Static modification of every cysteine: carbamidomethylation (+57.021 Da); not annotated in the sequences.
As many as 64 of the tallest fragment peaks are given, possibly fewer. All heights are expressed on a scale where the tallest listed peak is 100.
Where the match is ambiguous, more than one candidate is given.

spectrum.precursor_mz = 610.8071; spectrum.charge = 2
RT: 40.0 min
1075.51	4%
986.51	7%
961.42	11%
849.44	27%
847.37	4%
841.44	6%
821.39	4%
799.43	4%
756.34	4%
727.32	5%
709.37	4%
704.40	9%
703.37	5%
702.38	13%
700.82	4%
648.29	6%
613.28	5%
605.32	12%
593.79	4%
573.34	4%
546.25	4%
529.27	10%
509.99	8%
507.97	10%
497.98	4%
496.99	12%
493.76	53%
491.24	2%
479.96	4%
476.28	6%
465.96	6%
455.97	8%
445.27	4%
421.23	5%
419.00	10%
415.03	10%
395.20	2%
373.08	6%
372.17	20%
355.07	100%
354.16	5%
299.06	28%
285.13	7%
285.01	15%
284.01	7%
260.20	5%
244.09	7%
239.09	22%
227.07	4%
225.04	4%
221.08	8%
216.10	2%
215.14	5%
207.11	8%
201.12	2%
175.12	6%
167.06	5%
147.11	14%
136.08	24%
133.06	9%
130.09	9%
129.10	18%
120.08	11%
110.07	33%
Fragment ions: y1 +K (147.11); y2 +I (260.20); y4 +AN (445.27); y5 +Q (573.34); y6 +E (702.38); y7 +F (849.44); y8 +H (986.51); y8^2 (493.76); y9^2 +A (529.27); b3 +YAH (372.17); b7 (847.37); b8 +N (961.42); y1-18 (129.10); y1-17 (130.09); b3-18 (354.16); a2 (207.11); H immonium (110.07); F immonium (120.08); Y immonium (136.08)
Rank 1: YAHFEQANIK
P(correct): 99%
PTMs: none; Elemental formula: C56H81N15O16; Precursor mass error: +0.9 ppm; Bonds covered: 9 of 9; Protein match: Nucleoporin p54 (NUP54, Q7Z3B4); Location: 262-271

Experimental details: Material from Homo sapiens was analysed. Fragmentation: HCD.